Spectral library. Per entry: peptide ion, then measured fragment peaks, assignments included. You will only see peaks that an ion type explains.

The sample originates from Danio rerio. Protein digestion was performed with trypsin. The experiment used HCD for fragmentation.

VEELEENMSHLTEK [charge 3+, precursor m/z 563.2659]
197.129	23	int(LT-18)
201.124	100	a2
213.088	12	int(TE-18)
215.140	50	int(LT)
225.124	12	int(EL-18)
229.119	63	b2
231.098	23	int(TE)
241.083	20	int(EE-18)
243.135	33	int(EL)
258.146	15	y2-18
259.093	36	int(EE)
276.156	13	y2
354.166	15	int(EEL-18)
358.162	13	b3
372.177	13	int(EEL)
377.204	31	y3
480.237	7	y8^2
490.289	19	y4
535.752	11	y9-18^2
600.274	19	y10-18^2
609.276	12	y10^2
627.349	20	y5
665.820	11	y11^2
714.380	34	y6
721.336	8	y12-18^2
845.421	22	y7
959.465	31	y8
1070.494	8	y9-18
1071.477	8	y9-17
1088.506	36	y9
1199.543	9	y10-18
1217.548	29	y10
1330.637	7	y11
Match confidence: very strong